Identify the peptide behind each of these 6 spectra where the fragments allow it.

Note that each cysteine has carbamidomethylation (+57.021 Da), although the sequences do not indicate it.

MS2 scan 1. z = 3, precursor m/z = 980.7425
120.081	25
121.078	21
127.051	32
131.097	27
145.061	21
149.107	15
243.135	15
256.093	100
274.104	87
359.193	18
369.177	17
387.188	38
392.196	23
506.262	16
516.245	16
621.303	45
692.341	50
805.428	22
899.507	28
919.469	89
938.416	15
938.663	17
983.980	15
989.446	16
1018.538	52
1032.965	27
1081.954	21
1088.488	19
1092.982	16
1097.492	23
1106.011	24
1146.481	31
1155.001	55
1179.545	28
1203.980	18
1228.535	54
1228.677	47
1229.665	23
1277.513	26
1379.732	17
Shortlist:
- GSELFDESNS[Phospho]DHFS[Phospho]PIVNLATQNMK (prob. 80%)
- GSELFDES[Phospho]NSDHFS[Phospho]PIVNLATQNMK (prob. 15%)
Assignments for the first candidate:
120.081	25	immonium F
121.078	21	unknown
127.051	32	b2-H2O
131.097	27	unknown
145.061	21	b2
149.107	15	unknown
243.135	15	internal EL
256.093	100	b3-H2O
274.104	87	b3
359.193	18	a4
369.177	17	b4-H2O
387.188	38	b4
392.196	23	y3
506.262	16	unknown
516.245	16	b5-H2O
621.303	45	y5
692.341	50	y6
805.428	22	y7
899.507	28	unknown
919.469	89	y8
938.416	15	unknown
938.663	17	unknown
983.980	15	unknown
989.446	16	y17-H3PO4²⁺
1018.538	52	y9
1032.965	27	y18-H3PO4²⁺
1081.954	21	y18²⁺
1088.488	19	unknown
1092.982	16	unknown
1097.492	23	y19-H3PO4²⁺
1106.011	24	unknown
1146.481	31	y19²⁺
1155.001	55	y20-H3PO4²⁺
1179.545	28	unknown
1203.980	18	y20²⁺
1228.535	54	y21-H3PO4²⁺
1228.677	47	y11
1229.665	23	y11 13C
1277.513	26	y21²⁺
1379.732	17	unknown

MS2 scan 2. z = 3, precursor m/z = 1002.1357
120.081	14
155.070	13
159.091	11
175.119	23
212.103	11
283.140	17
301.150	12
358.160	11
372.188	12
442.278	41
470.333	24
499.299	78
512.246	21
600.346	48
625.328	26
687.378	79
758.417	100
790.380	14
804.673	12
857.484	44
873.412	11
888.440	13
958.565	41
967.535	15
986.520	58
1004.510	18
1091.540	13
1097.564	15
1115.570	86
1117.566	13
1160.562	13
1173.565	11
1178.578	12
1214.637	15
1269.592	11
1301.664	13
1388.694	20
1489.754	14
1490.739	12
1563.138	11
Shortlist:
- AASAAGTIM[Oxidation]TLSS[Phospho]WATSSVEEVASTGPGIR (prob. 60%)
- AASAAGTIM[Oxidation]TLS[Phospho]SWATSSVEEVASTGPGIR (prob. 20%)
- AASAAGTIM[Oxidation]TLSSWAT[Phospho]SSVEEVASTGPGIR (prob. 10%)
Assignments for the first candidate:
120.081	14	unknown
155.070	13	unknown
159.091	11	immonium W
175.119	23	y1
212.103	11	b3-H2O
283.140	17	b4-H2O
301.150	12	b4
358.160	11	internal VEE
372.188	12	b5
442.278	41	y4
470.333	24	unknown
499.299	78	y5
512.246	21	b7-H2O
600.346	48	y6
625.328	26	b8-H2O
687.378	79	y7
758.417	100	y8
790.380	14	b9
804.673	12	unknown
857.484	44	y9
873.412	11	b10-H2O
888.440	13	unknown
958.565	41	unknown
967.535	15	unknown
986.520	58	y10
1004.510	18	b11
1091.540	13	b12
1097.564	15	y11-H2O
1115.570	86	y11
1117.566	13	unknown
1160.562	13	b13-H3PO4
1173.565	11	unknown
1178.578	12	unknown
1214.637	15	y12
1269.592	11	unknown
1301.664	13	y13
1388.694	20	y14
1489.754	14	y15
1490.739	12	y15 13C
1563.138	11	unknown

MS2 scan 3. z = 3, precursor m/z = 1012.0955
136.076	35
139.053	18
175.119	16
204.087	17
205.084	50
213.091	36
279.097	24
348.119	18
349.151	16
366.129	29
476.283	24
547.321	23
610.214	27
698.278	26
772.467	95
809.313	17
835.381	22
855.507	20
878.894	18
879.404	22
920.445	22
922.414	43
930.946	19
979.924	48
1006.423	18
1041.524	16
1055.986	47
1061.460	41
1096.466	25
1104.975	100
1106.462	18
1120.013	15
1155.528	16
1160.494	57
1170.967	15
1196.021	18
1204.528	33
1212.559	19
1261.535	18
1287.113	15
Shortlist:
- YDSFNAQSYDSSSNNNASET[Phospho]PKASLTR (prob. 90%)
- YDSFNAQSYDSSSNNNAS[Phospho]ETPKASLTR (prob. 10%)
Chemical formula: C122H185N36O53P
Precursor error: +0.7 ppm
Explained intensity: 82%
Residues whose order the peaks leave open: Y1-D2, S13-T20, P21-K22, S24-T26
Assignments for the first candidate:
136.076	35	immonium Y
139.053	18	unknown
175.119	16	y1
204.087	17	unknown
205.084	50	unknown
213.091	36	unknown
279.097	24	b2
348.119	18	b3-H2O
349.151	16	internal SFN
366.129	29	b3
476.283	24	y4
547.321	23	y5
610.214	27	b5-NH3
698.278	26	b6
772.467	95	y7
809.313	17	b7-NH3
835.381	22	y15²⁺
855.507	20	y8-H3PO4
878.894	18	y16²⁺
879.404	22	y16²⁺ 13C
920.445	22	unknown
922.414	43	y17²⁺
930.946	19	y18-H3PO4²⁺
979.924	48	y18²⁺
1006.423	18	precursor-NH3³⁺
1041.524	16	unknown
1055.986	47	y20-H3PO4²⁺
1061.460	41	y19²⁺
1096.466	25	y20-NH3²⁺
1104.975	100	y20²⁺
1106.462	18	unknown
1120.013	15	y21-H3PO4²⁺
1155.528	16	y22-H3PO4²⁺
1160.494	57	y21-NH3²⁺
1170.967	15	unknown
1196.021	18	y22-NH3²⁺
1204.528	33	y22²⁺
1212.559	19	y23-H3PO4²⁺
1261.535	18	y23²⁺
1287.113	15	unknown

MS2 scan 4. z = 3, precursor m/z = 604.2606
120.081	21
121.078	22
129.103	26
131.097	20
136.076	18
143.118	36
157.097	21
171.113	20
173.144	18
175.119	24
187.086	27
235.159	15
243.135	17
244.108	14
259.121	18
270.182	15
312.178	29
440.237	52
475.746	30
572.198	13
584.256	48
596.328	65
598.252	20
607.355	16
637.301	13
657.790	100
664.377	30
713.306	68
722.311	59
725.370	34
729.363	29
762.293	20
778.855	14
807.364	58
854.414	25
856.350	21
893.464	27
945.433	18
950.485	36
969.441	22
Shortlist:
- VGIEFS[Phospho]EDEEGVQHR (prob. 99%)
Chemical formula: C73H112N21O31P
Precursor error: +1.6 ppm
Explained intensity: 63%
Residues whose order the peaks leave open: E4-E7, G11-V12
Assignments:
120.081	21	immonium F
121.078	22	unknown
129.103	26	a2
131.097	20	unknown
136.076	18	unknown
143.118	36	internal GI-CO
157.097	21	b2
171.113	20	internal GI
173.144	18	unknown
175.119	24	y1
187.086	27	unknown
235.159	15	unknown
243.135	17	internal IE
244.108	14	unknown
259.121	18	unknown
270.182	15	b3
312.178	29	y2
440.237	52	y3
475.746	30	unknown
572.198	13	unknown
584.256	48	y10-H3PO4²⁺
596.328	65	y5
598.252	20	precursor-H2O³⁺
607.355	16	unknown
637.301	13	unknown
657.790	100	y11-H3PO4²⁺
664.377	30	unknown
713.306	68	unknown
722.311	59	y12-H3PO4²⁺
725.370	34	y6
729.363	29	unknown
762.293	20	y12-H2O²⁺
778.855	14	y13-H3PO4²⁺
807.364	58	y14-H3PO4²⁺
854.414	25	y7
856.350	21	y14²⁺
893.464	27	unknown
945.433	18	unknown
950.485	36	unknown
969.441	22	y8

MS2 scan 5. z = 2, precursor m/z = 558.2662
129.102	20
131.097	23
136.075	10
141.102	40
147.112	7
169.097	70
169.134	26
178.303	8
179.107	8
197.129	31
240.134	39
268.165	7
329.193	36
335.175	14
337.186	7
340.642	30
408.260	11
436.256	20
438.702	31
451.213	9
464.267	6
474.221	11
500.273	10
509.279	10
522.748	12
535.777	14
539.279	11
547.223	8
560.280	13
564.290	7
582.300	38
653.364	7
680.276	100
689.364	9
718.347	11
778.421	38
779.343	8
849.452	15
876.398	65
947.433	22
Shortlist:
- APAPVPSS[Phospho]PGR (prob. 80%)
- APAPVPS[Phospho]SPGR (prob. 15%)
Assignments for the first candidate:
129.102	20	unknown
131.097	23	unknown
136.075	10	unknown
141.102	40	a2
147.112	7	unknown
169.097	70	b2
169.134	26	internal PV-CO
178.303	8	unknown
179.107	8	unknown
197.129	31	internal PV
240.134	39	b3
268.165	7	internal APV
329.193	36	y3
335.175	14	unknown
337.186	7	b4
340.642	30	y6²⁺
408.260	11	a5
436.256	20	b5
438.702	31	y8²⁺
451.213	9	unknown
464.267	6	unknown
474.221	11	y9²⁺
500.273	10	unknown
509.279	10	precursor-H3PO4²⁺
522.748	12	y10²⁺
535.777	14	unknown
539.279	11	unknown
547.223	8	unknown
560.280	13	unknown
564.290	7	unknown
582.300	38	y6-H3PO4
653.364	7	unknown
680.276	100	y6
689.364	9	b8-H3PO4
718.347	11	unknown
778.421	38	y8-H3PO4
779.343	8	y7
849.452	15	y9-H3PO4
876.398	65	y8
947.433	22	y9

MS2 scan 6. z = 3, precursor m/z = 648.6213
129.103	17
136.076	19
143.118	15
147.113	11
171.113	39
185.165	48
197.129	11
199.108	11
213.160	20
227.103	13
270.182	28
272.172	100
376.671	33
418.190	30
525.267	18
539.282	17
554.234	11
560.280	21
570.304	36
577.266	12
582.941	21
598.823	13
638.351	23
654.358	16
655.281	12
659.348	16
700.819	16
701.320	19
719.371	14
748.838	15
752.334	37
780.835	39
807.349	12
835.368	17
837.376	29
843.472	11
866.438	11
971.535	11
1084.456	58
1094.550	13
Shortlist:
- VPEAQITNSAT[Phospho]PTTT[Phospho]PR (prob. 75%)
- VPEAQITNSAT[Phospho]PTT[Phospho]TPR (prob. 10%)
- VPEAQITNS[Phospho]ATPTTT[Phospho]PR (prob. 5%)
Assignments for the first candidate:
129.103	17	unknown
136.076	19	unknown
143.118	15	unknown
147.113	11	unknown
171.113	39	unknown
185.165	48	unknown
197.129	11	b2
199.108	11	unknown
213.160	20	unknown
227.103	13	unknown
270.182	28	unknown
272.172	100	y2
376.671	33	y6²⁺
418.190	30	y7-H3PO4²⁺
525.267	18	b5
539.282	17	internal PEAQI
554.234	11	y4
560.280	21	unknown
570.304	36	unknown
577.266	12	unknown
582.941	21	unknown
598.823	13	unknown
638.351	23	b6
654.358	16	y6-H3PO4
655.281	12	y5
659.348	16	unknown
700.819	16	unknown
701.320	19	unknown
719.371	14	unknown
748.838	15	unknown
752.334	37	y6
780.835	39	unknown
807.349	12	unknown
835.368	17	y7-H3PO4
837.376	29	unknown
843.472	11	unknown
866.438	11	unknown
971.535	11	unknown
1084.456	58	unknown
1094.550	13	b11-H3PO4

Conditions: The sample under study is from Arabidopsis thaliana. Arabidopsis transgenic plants expressing TurboID alone or fused to MKK1 or MKK2 were grown with biotin and estradiol, given a short wind treatment, and analysed by proximity-labeling biotinylproteomics with 15N/14N metabolic labeling. The aim was to find proteins near MKK1 and MKK2 in wind force signaling. Measured on Orbitrap Fusion Lumos.